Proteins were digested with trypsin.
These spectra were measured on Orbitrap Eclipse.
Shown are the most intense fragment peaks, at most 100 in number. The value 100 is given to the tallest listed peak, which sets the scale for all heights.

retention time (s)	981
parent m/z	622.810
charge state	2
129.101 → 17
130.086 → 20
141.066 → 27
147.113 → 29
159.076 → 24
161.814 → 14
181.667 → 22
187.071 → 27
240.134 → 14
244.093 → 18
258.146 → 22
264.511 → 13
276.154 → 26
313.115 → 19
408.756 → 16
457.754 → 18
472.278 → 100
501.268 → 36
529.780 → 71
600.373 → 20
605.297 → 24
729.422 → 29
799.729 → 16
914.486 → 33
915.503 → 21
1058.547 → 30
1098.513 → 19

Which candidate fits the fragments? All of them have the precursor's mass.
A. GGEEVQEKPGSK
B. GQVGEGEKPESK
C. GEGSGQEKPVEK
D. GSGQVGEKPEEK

GEGSGQEKPVEK, candidate C. How many b and y ions match? 4 for A, 2 for B, 13 for C and 3 for D.

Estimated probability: 99%
Fragment matches:
y1-H2O+	129.101
y1-NH3+	130.086
y1+	147.113
a2+	159.076
b2+	187.071
b3+	244.093
y2-H2O+	258.146
y2+	276.154
b4-H2O+	313.115
y8++	457.754
y4+	472.278
y9++	501.268
y10++	529.780
y5+	600.373
y6+	729.422
y8+	914.486
y10+	1058.547
b11+	1098.513